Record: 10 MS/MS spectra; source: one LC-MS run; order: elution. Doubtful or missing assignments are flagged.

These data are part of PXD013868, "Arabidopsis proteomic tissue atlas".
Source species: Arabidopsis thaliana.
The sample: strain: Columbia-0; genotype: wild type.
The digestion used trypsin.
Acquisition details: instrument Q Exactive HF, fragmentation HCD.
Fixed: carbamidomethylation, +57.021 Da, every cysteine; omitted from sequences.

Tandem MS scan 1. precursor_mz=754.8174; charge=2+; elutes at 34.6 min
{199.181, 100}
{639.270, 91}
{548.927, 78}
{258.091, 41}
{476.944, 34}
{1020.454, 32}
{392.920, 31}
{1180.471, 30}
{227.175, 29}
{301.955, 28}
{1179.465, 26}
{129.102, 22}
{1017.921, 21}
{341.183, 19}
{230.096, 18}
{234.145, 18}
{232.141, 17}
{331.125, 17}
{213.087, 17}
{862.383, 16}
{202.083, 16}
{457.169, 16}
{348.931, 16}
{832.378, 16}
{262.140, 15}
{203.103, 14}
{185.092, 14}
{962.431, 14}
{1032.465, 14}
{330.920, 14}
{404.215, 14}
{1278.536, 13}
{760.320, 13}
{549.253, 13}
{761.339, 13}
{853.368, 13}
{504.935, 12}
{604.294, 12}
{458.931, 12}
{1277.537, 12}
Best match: ETPCSAEEAEAADK at M+1
Confidence in the match: 0.99
PTMs: only the fixed ones
Calculated monoisotopic mass: 1506.6144 Da
Backbone bonds with an ion: 7 of 13
Precursor neutral mass: 1507.620 Da (M+1 peak)
Marked peaks: 262.140 y2+, 404.215 y4+, 604.294 y6+, 862.383 y8+, 1020.454 y10+, 1180.471 y11+, 1277.537 y12+, 639.270 y12++, 129.102 y1-H2O+, 213.087 b2-H2O+, 203.103 a2+, 1278.536 y12+ 13C

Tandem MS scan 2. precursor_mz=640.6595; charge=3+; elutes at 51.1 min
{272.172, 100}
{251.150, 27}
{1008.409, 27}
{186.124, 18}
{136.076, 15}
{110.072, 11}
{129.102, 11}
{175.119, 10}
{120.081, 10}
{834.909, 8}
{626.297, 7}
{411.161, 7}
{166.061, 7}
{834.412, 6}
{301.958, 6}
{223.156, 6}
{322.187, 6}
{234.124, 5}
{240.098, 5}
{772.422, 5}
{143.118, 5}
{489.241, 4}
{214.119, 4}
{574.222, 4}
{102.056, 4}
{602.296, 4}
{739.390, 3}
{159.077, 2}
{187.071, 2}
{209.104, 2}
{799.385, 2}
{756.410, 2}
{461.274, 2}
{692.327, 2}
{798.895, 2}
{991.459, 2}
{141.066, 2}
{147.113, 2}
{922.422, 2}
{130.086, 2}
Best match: LHATIYEVDHLHAEGGR at M+2
Confidence in the match: 0.90
PTMs: none
Calculated monoisotopic mass: 1916.9493 Da
Backbone bonds with an ion: 8 of 16
Precursor neutral mass: 1918.957 Da (M+2 peak)
Marked peaks: 175.119 y1+, 489.241 y5+, 626.297 y6+, 739.390 y7+, 991.459 y9+, 798.895 y14++, 834.412 y15++, 602.296 y16+++, 251.150 b2+, 322.187 b3+, 834.909 b15-H2O++, 223.156 a2+, 102.056 imm. E, 110.072 imm. H, 136.076 imm. Y

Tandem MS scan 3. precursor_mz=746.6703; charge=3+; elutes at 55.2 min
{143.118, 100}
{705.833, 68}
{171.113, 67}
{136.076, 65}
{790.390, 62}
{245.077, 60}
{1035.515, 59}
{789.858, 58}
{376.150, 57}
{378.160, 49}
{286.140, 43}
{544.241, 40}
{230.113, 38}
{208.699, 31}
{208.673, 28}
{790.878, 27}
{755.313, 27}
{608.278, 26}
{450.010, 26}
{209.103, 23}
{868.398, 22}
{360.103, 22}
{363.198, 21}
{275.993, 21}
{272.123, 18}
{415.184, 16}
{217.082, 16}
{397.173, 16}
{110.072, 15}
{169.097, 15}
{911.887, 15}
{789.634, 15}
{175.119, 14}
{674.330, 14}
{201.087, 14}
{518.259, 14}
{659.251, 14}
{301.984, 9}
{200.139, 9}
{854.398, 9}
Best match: GLDEDEPAPYDPTGQEM(ox)TKK at M+1
Confidence in the match: 0.90
PTMs: oxidation on M17
Calculated monoisotopic mass: 2235.9842 Da
Backbone bonds with an ion: 7 of 19
Precursor neutral mass: 2236.989 Da (M+1 peak)
Marked peaks: 1035.515 y9+, 518.259 y9++, 705.833 y12++, 854.398 y15++, 171.113 b2+, 286.140 b3+, 415.184 b4+, 659.251 b6+, 397.173 b4-H2O+, 143.118 a2+, 360.103 DED internal, 376.150 PYD internal, 544.241 PAPYD internal, 136.076 imm. Y

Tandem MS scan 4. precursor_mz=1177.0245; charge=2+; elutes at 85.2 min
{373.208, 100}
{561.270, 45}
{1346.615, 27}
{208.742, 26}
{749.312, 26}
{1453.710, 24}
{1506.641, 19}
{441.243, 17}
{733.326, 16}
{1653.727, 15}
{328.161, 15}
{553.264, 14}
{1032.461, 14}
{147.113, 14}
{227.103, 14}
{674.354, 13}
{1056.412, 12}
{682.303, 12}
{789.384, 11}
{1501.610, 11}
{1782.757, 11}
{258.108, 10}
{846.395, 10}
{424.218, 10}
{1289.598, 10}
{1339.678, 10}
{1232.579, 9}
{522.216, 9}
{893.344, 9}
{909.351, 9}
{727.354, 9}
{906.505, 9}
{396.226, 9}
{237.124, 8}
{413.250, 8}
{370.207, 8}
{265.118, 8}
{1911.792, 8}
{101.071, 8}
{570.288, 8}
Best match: AAANLEEFCGGSLNEDIGMPEK at M+1
Confidence in the match: 0.99
PTMs: only the fixed ones
Calculated monoisotopic mass: 2351.0410 Da
Backbone bonds with an ion: 14 of 21
Source protein: Coronatine-insensitive protein 1 (COI1, O04197)
Protein's organism: Arabidopsis thaliana
Precursor neutral mass: 2352.034 Da (M+1 peak)
Marked peaks: 147.113 y1+, 373.208 y3+, 561.270 y5+, 674.354 y6+, 789.384 y7+, 1032.461 y9+, 1232.579 y11+, 1289.598 y12+, 1346.615 y13+, 1506.641 y14+, 1653.727 y15+, 1782.757 y16+, 1911.792 y17+, 328.161 b4+, 441.243 b5+, 570.288 b6+, 846.395 b8+, 424.218 b5-NH3+, 553.264 b6-NH3+, 682.303 b7-NH3+, 413.250 a5+, 227.103 PE internal, 370.207 AANL internal

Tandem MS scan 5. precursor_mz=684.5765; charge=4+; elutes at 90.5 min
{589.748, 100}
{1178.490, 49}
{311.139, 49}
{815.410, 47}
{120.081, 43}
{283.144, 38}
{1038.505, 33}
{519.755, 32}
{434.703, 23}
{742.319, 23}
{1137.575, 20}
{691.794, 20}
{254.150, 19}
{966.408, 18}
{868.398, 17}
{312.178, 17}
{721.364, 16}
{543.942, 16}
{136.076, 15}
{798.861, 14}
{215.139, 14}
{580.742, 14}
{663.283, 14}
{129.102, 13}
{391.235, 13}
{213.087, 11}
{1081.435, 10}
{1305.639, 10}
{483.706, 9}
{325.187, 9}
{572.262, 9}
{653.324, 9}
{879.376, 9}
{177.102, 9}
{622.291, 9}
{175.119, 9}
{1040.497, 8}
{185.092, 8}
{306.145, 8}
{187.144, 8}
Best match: AGENHLVM(ox)LGVLTGFPDSGSYMEHR at M+2
Confidence in the match: 0.99
PTMs: oxidation on M8
Calculated monoisotopic mass: 2732.2687 Da
Backbone bonds with an ion: 15 of 24
Source protein: Beta-galactosidase 11 (BGAL11, Q9SCV1)
Protein's organism: Arabidopsis thaliana
Precursor neutral mass: 2734.277 Da (M+2 peak)
Marked peaks: 175.119 y1+, 312.178 y2+, 572.262 y4+, 879.376 y7+, 966.408 y8+, 483.706 y8++, 1081.435 y9+, 1178.490 y10+, 589.748 y10++, 663.283 y11++, 691.794 y12++, 742.319 y13++, 798.861 y14++, 622.291 b6+, 721.364 b7+, 868.398 b8+, 434.703 b8++, 1038.505 b10+, 519.755 b10++, 1137.575 b11+, 580.742 y10-H2O++, 185.092 PD-CO internal, 187.144 LT-CO internal, 213.087 PD internal, 215.139 LT internal, 306.145 TGF internal, 120.081 imm. F, 136.076 imm. Y

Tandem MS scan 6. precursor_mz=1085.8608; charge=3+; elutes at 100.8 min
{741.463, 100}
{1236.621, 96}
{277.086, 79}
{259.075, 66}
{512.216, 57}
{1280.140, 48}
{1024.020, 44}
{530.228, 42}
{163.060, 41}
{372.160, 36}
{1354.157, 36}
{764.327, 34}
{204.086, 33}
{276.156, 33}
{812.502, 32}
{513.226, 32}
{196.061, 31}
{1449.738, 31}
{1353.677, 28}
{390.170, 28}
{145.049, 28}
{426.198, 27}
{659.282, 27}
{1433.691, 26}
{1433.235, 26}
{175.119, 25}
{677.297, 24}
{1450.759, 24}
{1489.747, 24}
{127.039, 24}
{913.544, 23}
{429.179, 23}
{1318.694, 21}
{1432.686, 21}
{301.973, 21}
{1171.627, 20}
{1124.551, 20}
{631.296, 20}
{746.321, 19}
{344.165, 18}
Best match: EM(ox)LGTFSPQAEPYTHVMFEETAPSGLLVR at M+2
Confidence in the match: 0.90
PTMs: oxidation on M2
Calculated monoisotopic mass: 3252.5471 Da
Backbone bonds with an ion: 13 of 28
Source protein: At1g12070 (At1g12070, O65371)
Protein's organism: Arabidopsis thaliana
Precursor neutral mass: 3254.561 Da (M+2 peak)
Marked peaks: 175.119 y1+, 741.463 y7+, 812.502 y8+, 913.544 y9+, 1171.627 y11+, 1318.694 y12+, 1449.738 y13+, 1024.020 y18++, 1236.621 y22++, 1280.140 y23++, 1353.677 y24++, 1432.686 y26++, 277.086 b2+, 390.170 b3+, 259.075 b2-H2O+, 372.160 b3-H2O+, 429.179 b4-H2O+, 530.228 b5-H2O+, 677.297 b6-H2O+, 764.327 b7-H2O+, 426.198 PQAE internal

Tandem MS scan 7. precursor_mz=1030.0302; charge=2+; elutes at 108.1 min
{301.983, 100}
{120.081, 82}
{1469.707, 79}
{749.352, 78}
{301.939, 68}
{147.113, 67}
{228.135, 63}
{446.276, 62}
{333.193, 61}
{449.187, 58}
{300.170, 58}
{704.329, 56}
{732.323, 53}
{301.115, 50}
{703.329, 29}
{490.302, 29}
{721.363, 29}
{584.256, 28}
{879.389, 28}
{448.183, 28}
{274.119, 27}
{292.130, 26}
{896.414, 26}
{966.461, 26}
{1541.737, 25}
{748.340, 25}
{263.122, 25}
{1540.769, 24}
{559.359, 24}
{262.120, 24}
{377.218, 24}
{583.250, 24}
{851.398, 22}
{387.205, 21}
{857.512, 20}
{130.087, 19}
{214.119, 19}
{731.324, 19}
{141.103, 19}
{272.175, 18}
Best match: FGSLLASCSYDGQIILWK at M+1
Confidence in the match: 0.90
PTMs: only the fixed ones
Calculated monoisotopic mass: 2057.0292 Da
Backbone bonds with an ion: 6 of 17
Source protein: Protein transport protein SEC13 homolog A (SEC13A, Q9SRI1)
Protein's organism: Arabidopsis thaliana
Precursor neutral mass: 2058.046 Da (M+1 peak)
Marked peaks: 147.113 y1+, 333.193 y2+, 446.276 y3+, 559.359 y4+, 1469.707 y12+, 292.130 b3+, 130.087 y1-NH3+, 274.119 b3-H2O+, 387.205 b4-H2O+, 301.115 DGQ internal, 120.081 imm. F

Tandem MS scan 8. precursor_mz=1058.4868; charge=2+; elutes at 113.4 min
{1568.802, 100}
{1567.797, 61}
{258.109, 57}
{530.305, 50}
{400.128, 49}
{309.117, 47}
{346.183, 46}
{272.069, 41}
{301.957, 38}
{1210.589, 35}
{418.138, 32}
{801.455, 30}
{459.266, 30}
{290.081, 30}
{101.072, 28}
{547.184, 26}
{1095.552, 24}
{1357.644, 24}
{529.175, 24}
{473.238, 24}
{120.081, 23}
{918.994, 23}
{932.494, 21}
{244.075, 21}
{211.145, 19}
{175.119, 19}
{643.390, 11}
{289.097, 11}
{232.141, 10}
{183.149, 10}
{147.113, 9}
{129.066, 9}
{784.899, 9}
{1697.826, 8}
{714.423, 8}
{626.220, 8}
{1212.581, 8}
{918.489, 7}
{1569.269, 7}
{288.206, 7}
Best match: ECQEPLFDYMSALAINGR at M+2
Confidence in the match: 0.99
PTMs: only the fixed ones
Calculated monoisotopic mass: 2112.9609 Da
Backbone bonds with an ion: 15 of 17
Precursor neutral mass: 2114.959 Da (M+2 peak)
Marked peaks: 175.119 y1+, 232.141 y2+, 346.183 y3+, 459.266 y4+, 530.305 y5+, 643.390 y6+, 714.423 y7+, 801.455 y8+, 932.494 y9+, 1095.552 y10+, 1210.589 y11+, 1357.644 y12+, 1567.797 y14+, 290.081 b2+, 418.138 b3+, 547.184 b4+, 272.069 b2-H2O+, 400.128 b3-H2O+, 529.175 b4-H2O+, 626.220 b5-H2O+, 183.149 PL-CO internal, 211.145 PL internal, 258.109 QE internal, 289.097 CQ internal, 473.238 PLFD internal, 101.072 imm. Q, 120.081 imm. F, 1568.802 y14+ 13C

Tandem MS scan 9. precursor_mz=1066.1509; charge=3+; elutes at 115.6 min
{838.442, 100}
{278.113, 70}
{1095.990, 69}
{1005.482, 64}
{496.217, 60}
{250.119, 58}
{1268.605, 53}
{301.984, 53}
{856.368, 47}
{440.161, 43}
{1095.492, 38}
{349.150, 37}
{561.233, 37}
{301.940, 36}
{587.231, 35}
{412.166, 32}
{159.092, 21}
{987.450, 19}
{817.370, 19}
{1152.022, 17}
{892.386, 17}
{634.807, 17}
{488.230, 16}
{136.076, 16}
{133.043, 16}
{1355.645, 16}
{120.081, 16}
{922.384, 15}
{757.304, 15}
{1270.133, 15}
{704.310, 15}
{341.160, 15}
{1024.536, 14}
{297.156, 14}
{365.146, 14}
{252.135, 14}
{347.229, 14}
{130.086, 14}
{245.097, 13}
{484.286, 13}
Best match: EPACFSTVIPGWFSEMSPM(ox)WPGEAHSLK at M+2
Confidence in the match: 0.85
Could also be: EPACFSTVIPGWFSEMSPMW(ox)PGEAHSLK at M+2 [0.05]
PTMs: oxidation on M19
Calculated monoisotopic mass: 3193.4348 Da
Backbone bonds with an ion: 8 of 27
Precursor neutral mass: 3195.431 Da (M+2 peak)
Marked peaks for the leading candidate: 347.229 y3+, 484.286 y4+, 838.442 y8+, 1024.536 y9+, 1268.605 y11+, 634.807 y11++, 1355.645 y12+, 1095.492 y19++, 1152.022 y20++, 892.386 b8+, 1005.482 b9+, 130.086 y1-NH3+, 440.161 b4-H2O+, 587.231 b5-H2O+, 987.450 b9-H2O+, 245.097 PM(ox) internal, 341.160 PGW internal, 488.230 PGWF internal, 120.081 imm. F, 133.043 imm. C(cam), 159.092 imm. W, 1095.990 y19++ 13C

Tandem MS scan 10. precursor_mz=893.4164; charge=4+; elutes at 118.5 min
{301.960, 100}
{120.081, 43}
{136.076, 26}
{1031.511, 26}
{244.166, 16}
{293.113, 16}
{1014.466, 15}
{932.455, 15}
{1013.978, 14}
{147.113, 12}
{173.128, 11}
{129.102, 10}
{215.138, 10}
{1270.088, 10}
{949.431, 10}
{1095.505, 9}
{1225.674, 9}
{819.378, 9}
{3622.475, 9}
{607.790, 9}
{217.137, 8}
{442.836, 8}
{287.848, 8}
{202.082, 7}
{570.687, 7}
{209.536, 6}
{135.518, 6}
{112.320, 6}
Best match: STTTSHGFLVN(deam)SFYELESAFVDYNNNSGDKPK at M+1
Confidence in the match: 0.40
Could also be: STTTSHGFLVNSFYELESAFVDYNNNSGDKPK at M+2 [0.20]; STTTSHGFLVNSFYELESAFVDYNN(deam)NSGDKPK at M+1 [0.10]; STTTSHGFLVNSFYELESAFVDYN(deam)NNSGDKPK at M+1 [0.10]; something else [0.20]
Precursor neutral mass: 3569.636 Da (M+1 peak)
Marked peaks for the leading candidate: 147.113 y1+, 244.166 y2+, 949.431 y17++, 1013.978 y18++, 1095.505 y19++, 1270.088 y22++, 819.378 b8+, 932.455 b9+, 1031.511 b10+, 129.102 y1-H2O+, 202.082 NS internal, 293.113 YE internal, 120.081 imm. F, 136.076 imm. Y